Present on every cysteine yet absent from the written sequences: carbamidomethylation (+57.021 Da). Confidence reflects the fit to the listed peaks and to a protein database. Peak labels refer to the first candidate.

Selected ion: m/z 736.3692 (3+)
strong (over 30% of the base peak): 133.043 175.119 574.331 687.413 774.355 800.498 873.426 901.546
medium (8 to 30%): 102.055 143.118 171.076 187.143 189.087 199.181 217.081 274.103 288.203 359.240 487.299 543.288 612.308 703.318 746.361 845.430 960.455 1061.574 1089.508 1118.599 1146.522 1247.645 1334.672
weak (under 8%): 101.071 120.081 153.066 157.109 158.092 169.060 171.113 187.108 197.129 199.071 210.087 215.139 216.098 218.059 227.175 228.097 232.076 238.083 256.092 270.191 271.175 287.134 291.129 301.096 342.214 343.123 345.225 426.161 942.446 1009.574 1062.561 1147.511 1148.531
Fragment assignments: y1 175.119; y2 288.203; y3 359.240; y4 487.299; y5 574.331; y6 687.413; y7 800.498; y8 901.546; y9 1061.574; y10 1118.599; y11 1247.645; y12 1334.672; b2 270.191; b5 543.288; b6 703.318; b7 774.355; b8 873.426; b9 960.455; b10 1089.508; b11 1146.522; y1-H2O 157.109; y1-NH3 158.092; y2-NH3 271.175; y3-NH3 342.214; b9-H2O 942.446; a7 746.361; a8 845.430; int(AV-CO) 143.118; int(AV) 171.113; int(VS) 187.108; int(TL-CO) 187.143; int(SE-CO) 189.087; int(TL-H2O) 197.129; int(SE-H2O) 199.071; int(LL-CO) 199.181; int(TL) 215.139; int(SQ) 216.098; int(SE) 217.081; int(GC) 218.059; int(LL) 227.175; int(AC) 232.076; int(N[+0.9840]SA-H2O) 256.092; int(N[+0.9840]SA) 274.103; int(SQA) 287.134; imm(Q) 101.071; imm(E) 102.055; imm(C(cam)) 133.043
Proposed peptide: LRN[+0.9840]SACAVSEGCTLLSQALR - 0.90
Mods: deamidation on N3
Formula: C89H155N29O32S2
Precursor error: +1.1 ppm
Explained intensity: 90%
Cleavages seen: 16 of 19
Protein match: Talin rod domain-containing protein 1 (TLNRD1, Q9H1K6)
Position in protein: 326-345
Order taken from the database: L1-R2, N3-A5

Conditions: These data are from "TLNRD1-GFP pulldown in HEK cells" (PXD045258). The sample comes from Homo sapiens. Conditions of this sample: strain: HEK293T; material: cell lysate; genotype: transient expression of GFP-TLNRD1; treatment: GFP-TLNRD1 bait; medium: DMEM with 10% fetal bovine serum; extract: GFP-Trap pulldown. Proteolysis: trypsin. Precursors were fragmented using HCD; instrument: Orbitrap Fusion Lumos.